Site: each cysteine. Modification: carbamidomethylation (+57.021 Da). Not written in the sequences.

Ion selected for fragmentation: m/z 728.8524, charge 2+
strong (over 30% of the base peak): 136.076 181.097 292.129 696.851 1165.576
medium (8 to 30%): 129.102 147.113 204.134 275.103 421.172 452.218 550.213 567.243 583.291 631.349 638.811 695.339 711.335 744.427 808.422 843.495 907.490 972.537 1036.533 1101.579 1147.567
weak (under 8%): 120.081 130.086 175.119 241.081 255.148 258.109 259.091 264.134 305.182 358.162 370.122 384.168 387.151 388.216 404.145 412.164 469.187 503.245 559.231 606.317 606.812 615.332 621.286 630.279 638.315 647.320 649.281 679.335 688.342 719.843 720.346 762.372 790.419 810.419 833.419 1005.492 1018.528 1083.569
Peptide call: YQEEVLKDM(+15.99)TGK (99%)
Elemental formula: C62H101N15O23S; Precursor error: -0.9 ppm; Intensity explained: 81%; Backbone bonds with an ion: 11 of 11; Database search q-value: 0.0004; Precursor neutral mass: 1455.690 Da; Cleavage: one end was not made by the enzyme; Stretches of unproven order: none
Ion assignments:
mz,ion
129.102,y1-H2O
130.086,y1-NH3
136.076,imm. Y
147.113,y1
204.134,y2
241.081,EE-H2O internal
258.109,QE internal
259.091,EE internal
264.134,a2
275.103,b2-NH3
292.129,b2
305.182,y3
358.162,EEV internal
387.151,QEE internal
388.216,y4-CH4SO
404.145,b3-NH3
421.172,b3
452.218,y4
503.245,b8(2+)
550.213,b4
567.243,y5
583.291,y10(2+)
621.286,a5
638.315,y11-H2O(2+)
638.811,y11-NH3(2+)
647.320,y11(2+)
649.281,b5
695.339,y6
696.851,parent-CH4SO(2+)
719.843,parent-H2O(2+)
720.346,parent-H2O(2+)+i
744.427,y7-CH4SO
762.372,b6
790.419,y7-H2O
808.422,y7
843.495,y8-CH4SO
907.490,y8
972.537,y9-CH4SO
1005.492,b8
1018.528,y9-H2O
1036.533,y9
1101.579,y10-CH4SO
1147.567,y10-H2O
1165.576,y10

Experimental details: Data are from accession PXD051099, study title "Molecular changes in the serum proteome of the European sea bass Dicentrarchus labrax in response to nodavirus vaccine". Sample species: Dicentrarchus labrax. The sample: material: blood serum. Digested with trypsin. Data were collected on Orbitrap Exploris 480.